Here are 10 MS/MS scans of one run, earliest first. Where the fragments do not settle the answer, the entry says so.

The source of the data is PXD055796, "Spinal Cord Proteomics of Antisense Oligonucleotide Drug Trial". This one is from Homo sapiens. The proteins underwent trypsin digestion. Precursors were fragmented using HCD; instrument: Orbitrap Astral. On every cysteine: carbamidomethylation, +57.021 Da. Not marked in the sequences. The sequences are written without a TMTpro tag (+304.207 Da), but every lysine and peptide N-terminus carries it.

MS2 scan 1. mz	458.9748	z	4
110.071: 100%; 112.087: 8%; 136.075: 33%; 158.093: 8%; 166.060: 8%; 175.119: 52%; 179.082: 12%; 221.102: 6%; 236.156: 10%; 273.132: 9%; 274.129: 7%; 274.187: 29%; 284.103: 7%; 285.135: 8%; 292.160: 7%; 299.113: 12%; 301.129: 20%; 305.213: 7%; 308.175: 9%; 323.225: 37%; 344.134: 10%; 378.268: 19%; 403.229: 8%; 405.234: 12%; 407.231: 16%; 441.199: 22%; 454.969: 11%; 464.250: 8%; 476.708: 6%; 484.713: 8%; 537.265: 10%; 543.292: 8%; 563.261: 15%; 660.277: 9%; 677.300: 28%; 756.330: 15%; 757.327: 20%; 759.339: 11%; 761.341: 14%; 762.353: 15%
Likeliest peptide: not identified

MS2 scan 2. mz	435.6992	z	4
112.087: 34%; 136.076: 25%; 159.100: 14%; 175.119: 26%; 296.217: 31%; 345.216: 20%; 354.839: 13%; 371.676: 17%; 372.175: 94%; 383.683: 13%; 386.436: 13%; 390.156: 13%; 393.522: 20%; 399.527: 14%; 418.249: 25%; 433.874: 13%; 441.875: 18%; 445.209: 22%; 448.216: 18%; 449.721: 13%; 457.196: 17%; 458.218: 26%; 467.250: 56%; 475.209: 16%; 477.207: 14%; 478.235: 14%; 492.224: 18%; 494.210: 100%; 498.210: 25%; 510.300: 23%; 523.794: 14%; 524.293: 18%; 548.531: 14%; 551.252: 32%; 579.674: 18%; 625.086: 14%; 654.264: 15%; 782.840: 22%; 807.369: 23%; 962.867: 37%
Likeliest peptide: no reliable match

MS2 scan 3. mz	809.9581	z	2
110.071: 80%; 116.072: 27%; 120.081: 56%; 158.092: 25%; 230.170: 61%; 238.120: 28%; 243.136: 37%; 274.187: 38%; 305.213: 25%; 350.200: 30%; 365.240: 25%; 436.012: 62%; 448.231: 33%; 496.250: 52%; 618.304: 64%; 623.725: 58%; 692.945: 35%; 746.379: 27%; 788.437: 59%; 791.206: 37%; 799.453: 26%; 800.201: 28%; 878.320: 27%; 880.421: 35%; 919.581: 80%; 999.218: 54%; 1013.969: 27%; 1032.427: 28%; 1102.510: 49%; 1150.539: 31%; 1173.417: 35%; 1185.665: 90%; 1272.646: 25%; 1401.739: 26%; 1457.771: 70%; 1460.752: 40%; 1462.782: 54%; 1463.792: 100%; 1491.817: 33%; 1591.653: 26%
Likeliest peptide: no peptide assigned

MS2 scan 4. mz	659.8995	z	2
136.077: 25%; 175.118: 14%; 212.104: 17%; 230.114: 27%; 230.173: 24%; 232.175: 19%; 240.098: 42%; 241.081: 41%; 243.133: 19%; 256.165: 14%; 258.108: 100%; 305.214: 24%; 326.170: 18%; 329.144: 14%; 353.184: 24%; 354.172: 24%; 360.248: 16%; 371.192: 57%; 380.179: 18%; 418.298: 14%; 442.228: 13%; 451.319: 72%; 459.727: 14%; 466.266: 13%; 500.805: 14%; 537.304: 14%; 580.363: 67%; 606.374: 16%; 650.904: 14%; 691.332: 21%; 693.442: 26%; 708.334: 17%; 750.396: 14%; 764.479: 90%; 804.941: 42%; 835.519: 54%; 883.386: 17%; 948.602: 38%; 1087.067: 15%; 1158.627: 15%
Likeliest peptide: none found

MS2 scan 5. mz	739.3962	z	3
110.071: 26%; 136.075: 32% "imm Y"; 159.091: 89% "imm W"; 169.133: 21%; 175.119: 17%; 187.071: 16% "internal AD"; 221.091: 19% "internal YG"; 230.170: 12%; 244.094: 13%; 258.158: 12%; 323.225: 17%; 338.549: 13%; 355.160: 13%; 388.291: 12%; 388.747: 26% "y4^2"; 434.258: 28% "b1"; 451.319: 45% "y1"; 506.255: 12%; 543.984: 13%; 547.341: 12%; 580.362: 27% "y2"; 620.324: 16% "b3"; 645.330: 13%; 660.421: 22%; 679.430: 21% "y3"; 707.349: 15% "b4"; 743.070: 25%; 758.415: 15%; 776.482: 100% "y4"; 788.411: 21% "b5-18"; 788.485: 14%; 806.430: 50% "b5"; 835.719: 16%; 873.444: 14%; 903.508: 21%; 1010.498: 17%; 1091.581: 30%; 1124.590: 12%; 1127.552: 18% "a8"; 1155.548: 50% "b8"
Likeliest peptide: EADSVYGEWVPVEK 99%
PTMs: only the fixed ones; Mass error: +0.4 ppm; Protein: Protein SON (SON, P18583)

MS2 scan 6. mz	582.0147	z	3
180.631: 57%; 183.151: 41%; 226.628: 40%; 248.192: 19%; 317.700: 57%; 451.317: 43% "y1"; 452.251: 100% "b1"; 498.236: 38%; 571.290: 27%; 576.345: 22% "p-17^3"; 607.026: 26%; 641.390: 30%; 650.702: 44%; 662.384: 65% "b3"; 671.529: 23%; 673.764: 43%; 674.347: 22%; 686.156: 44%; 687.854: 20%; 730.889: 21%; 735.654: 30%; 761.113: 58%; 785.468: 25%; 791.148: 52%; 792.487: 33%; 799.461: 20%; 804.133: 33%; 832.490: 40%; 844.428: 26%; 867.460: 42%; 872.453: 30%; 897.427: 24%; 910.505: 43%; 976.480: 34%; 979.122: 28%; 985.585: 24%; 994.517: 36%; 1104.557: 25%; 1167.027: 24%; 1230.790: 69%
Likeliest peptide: M[Oxidation]PIVTRSSTK 30%

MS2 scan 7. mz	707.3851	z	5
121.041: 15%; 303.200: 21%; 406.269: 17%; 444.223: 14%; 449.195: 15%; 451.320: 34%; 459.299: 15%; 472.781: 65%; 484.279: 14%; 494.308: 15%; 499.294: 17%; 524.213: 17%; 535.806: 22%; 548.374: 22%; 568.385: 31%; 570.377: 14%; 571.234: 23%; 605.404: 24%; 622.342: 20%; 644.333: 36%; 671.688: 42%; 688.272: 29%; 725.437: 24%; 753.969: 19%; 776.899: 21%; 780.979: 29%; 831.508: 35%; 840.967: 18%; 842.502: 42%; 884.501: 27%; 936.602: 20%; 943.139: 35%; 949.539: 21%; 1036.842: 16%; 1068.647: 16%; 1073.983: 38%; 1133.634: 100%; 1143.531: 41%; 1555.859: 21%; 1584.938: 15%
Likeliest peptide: no reliable match

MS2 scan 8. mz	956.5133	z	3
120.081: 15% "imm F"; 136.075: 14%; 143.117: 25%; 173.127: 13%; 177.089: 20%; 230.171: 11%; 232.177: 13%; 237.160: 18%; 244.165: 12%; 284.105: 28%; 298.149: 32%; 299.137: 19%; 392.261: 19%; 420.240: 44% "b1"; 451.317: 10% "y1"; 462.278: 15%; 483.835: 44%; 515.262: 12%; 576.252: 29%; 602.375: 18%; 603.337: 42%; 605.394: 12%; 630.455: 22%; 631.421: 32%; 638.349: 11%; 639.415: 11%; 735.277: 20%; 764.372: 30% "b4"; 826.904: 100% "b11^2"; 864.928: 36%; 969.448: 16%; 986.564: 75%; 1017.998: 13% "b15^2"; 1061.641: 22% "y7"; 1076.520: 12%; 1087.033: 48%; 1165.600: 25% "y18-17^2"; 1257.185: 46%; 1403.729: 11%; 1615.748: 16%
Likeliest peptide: DTQDFIRDLEDPGIDPSVVK 65%

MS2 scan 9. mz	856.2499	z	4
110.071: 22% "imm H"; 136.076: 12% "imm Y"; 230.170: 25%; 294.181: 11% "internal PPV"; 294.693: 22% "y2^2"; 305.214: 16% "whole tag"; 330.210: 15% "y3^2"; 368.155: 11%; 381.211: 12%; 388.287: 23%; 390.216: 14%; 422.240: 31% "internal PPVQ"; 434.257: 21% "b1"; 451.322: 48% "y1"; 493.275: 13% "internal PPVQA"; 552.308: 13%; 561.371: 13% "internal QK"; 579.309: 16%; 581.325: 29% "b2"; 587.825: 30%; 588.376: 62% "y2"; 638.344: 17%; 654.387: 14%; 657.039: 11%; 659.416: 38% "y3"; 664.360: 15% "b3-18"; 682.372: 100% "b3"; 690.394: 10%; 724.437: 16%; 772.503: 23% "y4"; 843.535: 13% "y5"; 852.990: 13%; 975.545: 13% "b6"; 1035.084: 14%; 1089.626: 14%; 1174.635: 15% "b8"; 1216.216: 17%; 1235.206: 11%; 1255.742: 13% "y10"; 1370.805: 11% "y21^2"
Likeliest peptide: EFTPPVQAAYQKVVAGVANALAHK 90%
PTMs: only the fixed ones; Mass error: +0.0 ppm; Protein: Hemoglobin subunit beta (HBB, P68871)

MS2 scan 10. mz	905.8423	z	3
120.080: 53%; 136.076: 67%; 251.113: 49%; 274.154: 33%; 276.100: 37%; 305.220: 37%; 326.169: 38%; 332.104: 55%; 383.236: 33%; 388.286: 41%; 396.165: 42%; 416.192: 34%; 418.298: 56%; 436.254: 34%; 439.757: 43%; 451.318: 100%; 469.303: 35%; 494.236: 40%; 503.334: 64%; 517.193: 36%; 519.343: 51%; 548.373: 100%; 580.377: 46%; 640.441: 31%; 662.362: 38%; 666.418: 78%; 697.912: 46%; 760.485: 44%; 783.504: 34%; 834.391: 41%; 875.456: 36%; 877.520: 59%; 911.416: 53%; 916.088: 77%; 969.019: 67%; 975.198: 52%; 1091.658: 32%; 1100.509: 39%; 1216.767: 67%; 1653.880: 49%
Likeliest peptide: unassigned